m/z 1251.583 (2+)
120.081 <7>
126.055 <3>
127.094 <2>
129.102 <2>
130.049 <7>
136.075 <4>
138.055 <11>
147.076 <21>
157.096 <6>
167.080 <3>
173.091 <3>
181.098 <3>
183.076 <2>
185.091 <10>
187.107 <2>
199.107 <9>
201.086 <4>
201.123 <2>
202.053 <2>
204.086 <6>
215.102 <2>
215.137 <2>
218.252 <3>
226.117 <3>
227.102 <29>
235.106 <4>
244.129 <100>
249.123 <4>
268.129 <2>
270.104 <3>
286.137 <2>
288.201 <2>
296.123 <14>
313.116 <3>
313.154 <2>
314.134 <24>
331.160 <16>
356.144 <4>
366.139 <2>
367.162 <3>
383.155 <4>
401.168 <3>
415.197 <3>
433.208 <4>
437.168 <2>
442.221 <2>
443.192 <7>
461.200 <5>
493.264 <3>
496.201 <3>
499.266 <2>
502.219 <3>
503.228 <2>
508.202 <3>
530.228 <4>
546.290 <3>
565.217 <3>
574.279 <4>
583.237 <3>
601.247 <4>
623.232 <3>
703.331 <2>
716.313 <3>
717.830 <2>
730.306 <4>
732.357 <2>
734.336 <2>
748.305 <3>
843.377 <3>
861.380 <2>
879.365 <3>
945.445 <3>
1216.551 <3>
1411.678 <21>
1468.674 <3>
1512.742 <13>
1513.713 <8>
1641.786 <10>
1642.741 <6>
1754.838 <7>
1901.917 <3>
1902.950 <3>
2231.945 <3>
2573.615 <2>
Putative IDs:
#1 EASPESFLETPVYRDTFTTSPQ: 90%
Mods: none
Elemental formula: C111H164N26O40
Theoretical neutral mass: 2501.1598 Da
Cleavages seen: 9 of 21
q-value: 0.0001
Source protein: Laccase abr2 (abr2, E9RBR0)
Protein positions: 513-534
Observed mass: 2501.151 Da
Specificity: one end was not made by the enzyme
Assigned peaks:
y2 244.129
y2-NH3 227.102
y3-NH3 314.134
y1 147.076
y12 1411.678
y3 331.160
y13 1512.742
internal SP 185.091
y14 1641.786
internal TP 199.107
imm. F 120.081
y15 1754.838
y1-NH3 130.049
internal SP-CO 157.096
internal PESF 461.200
internal TF 249.123
imm. Y 136.075
b6 601.247
internal SF 235.106
b2 201.086
b7-H2O 730.306
internal SP-H2O 167.080
b6-H2O 583.237
a2 173.091
b5-H2O 496.201
internal SPES 401.168
b3-H2O 270.104
internal TP-H2O 181.098
b7 748.305
y2-H2O 226.117
b4-H2O 367.162
b8-H2O 843.377
y8-NH3 879.365
y16 1901.917
internal TSP-H2O 268.129
y3-H2O 313.154
internal TSP 286.137
internal PESFLE 703.331
b2-H2O 183.076

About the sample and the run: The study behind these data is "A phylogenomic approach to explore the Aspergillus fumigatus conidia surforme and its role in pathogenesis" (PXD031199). Experimental condition: material: conidial surface peptides (trypsin shaving); medium: potato dextrose agar. The digesting enzyme was trypsin. The measurements were made on Q Exactive HF.